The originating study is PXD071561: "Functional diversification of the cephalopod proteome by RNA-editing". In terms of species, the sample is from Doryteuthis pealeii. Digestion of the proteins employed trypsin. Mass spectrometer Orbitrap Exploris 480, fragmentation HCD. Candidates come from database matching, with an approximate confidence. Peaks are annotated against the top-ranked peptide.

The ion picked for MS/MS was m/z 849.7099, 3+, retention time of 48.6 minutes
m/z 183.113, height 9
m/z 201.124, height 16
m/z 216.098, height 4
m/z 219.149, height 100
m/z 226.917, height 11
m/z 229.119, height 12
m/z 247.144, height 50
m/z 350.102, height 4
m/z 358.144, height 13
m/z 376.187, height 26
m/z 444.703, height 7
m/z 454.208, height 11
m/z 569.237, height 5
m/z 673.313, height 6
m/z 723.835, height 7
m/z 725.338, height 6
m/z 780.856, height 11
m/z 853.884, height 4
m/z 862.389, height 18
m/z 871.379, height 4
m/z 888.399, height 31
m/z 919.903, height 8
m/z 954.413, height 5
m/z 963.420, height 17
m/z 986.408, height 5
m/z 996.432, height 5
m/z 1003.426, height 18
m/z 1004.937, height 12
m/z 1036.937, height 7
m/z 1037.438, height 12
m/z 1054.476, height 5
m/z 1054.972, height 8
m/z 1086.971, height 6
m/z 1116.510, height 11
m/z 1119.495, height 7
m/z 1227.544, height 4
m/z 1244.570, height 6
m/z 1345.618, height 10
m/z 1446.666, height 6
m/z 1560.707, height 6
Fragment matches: y3 at 454.208, y4 at 569.237, y5 at 725.338, y6 at 888.399, y6^2 at 444.703, y7 at 1003.426, y8 at 1116.510, y9 at 1244.570, y10 at 1345.618, y10^2 at 673.313, y11 at 1446.666, y11^2 at 723.835, y12 at 1560.707, y12^2 at 780.856, y13^2 at 862.389, y14^2 at 919.903, y15^2 at 963.420, y16^2 at 1036.937, b2 at 247.144, b3 at 376.187, y6-NH3 at 871.379, y7-NH3 at 986.408, y9-NH3 at 1227.544, y13-NH3^2 at 853.884, y15-H2O^2 at 954.413, y16-CH4SO^2 at 1004.937, a2 at 219.149, int(VE-CO) at 201.124, int(NT) at 216.098, int(VE) at 229.119, int(M(ox)SD) at 350.102, y16^2 M+1 at 1037.438
Suggested sequence: FVEVM(ox)SDYNTTQIDYRDRC(triox)K, good, 85% or something else, speculative, 15%
Formula: C106H163N29O40S2
Calculated monoisotopic mass: 2546.1054 Da
Precursor error: +1.0 ppm
Backbone bonds with an ion: 16 of 19
Protein match: Syntaxin (O46345)
Residues: 130-149
Precursor neutral mass: 2546.108 Da